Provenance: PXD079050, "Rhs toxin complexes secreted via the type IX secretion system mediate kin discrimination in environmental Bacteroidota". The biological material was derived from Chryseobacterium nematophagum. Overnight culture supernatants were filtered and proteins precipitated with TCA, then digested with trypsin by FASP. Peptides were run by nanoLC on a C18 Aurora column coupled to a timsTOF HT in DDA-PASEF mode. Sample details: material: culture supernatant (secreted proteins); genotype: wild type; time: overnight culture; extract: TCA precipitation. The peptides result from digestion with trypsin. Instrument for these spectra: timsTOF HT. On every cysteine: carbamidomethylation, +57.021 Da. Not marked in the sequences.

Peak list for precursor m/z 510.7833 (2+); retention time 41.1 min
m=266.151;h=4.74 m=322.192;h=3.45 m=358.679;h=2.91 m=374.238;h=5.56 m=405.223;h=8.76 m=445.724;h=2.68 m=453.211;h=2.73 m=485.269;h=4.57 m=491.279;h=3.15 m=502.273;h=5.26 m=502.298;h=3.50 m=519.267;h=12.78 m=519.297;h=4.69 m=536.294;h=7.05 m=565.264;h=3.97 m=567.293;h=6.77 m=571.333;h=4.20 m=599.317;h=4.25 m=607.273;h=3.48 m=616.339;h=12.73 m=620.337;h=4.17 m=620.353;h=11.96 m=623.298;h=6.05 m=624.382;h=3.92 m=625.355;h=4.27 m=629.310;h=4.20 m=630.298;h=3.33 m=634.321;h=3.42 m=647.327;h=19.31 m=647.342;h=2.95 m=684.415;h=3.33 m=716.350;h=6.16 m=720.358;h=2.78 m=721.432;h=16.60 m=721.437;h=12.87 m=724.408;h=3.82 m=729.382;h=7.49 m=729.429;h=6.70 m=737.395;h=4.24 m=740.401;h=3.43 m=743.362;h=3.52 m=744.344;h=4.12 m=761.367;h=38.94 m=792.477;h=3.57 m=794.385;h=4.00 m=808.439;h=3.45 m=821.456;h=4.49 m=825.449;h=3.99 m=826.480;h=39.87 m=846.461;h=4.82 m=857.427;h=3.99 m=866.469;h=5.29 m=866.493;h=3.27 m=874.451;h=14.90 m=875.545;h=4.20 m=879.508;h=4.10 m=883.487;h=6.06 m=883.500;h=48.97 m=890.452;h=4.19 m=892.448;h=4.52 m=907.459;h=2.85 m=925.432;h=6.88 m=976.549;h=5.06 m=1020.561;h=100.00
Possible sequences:
  HGPINQNLK - very high, 99%
Error: +0.8 ppm | Matched intensity: 63% | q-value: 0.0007 | Observed mass: 1019.552 Da | Specificity: one end was not made by the enzyme
Labelled peaks: y3 = 374.238, b4 = 405.223, y4-NH3 = 485.269, precursor-NH3++ = 502.273, y4 = 502.298, b5 = 519.267, y5-NH3 = 599.317, y5 = 616.339, b6-H2O = 629.310, b6-NH3 = 630.298, b6 = 647.327, y6 = 729.429, b7-H2O = 743.362, b7-NH3 = 744.344, b7 = 761.367, y7 = 826.480, a8 = 846.461, b8-NH3 = 857.427, y8-NH3 = 866.469, b8 = 874.451, y8 = 883.500, precursor = 1020.561